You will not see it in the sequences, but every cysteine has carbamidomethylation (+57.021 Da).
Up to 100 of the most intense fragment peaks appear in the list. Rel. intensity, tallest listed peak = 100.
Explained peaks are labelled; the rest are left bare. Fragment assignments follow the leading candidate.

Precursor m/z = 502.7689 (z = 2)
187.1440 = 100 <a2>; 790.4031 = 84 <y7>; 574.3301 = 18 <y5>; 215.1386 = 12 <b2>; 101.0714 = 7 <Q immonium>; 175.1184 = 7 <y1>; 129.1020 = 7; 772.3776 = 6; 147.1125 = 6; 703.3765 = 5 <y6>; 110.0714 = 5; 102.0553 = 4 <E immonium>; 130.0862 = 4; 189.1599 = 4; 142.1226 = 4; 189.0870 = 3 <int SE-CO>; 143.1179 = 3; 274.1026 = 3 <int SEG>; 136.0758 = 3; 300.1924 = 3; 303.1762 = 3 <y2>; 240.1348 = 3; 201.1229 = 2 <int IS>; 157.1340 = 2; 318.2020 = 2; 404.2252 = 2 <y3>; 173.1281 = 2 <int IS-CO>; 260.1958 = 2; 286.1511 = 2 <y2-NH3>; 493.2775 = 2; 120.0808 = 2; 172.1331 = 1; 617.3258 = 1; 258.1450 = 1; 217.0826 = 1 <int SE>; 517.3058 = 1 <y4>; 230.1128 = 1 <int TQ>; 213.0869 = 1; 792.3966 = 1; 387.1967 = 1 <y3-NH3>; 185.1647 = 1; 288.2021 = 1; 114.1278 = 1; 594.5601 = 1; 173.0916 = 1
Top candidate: TISEGITQR - strong
Mods: none
Theoretical neutral mass: 1003.5298 Da
Mass error: -6.5 ppm
Intensity explained: 79%
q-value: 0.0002
Source protein: Basement membrane-specific heparan sulfate proteoglycan core protein isoform X1 (hspg2, A0A8M9PWV8)
Taxon: Danio rerio
Neutral mass: 1003.523 Da

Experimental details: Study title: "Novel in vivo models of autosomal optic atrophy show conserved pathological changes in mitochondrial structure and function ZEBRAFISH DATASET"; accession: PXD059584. The sample comes from Danio rerio. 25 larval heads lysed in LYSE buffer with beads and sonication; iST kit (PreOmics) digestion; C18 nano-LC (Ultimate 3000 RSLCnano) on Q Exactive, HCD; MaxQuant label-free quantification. Recorded for this sample: material: larval heads. Protease for the digest: trypsin. The experiment used Q Exactive as its mass spectrometer. These are deconvoluted peaks, so an ion of higher charge, the precursor included, can appear at its 1+ m/z.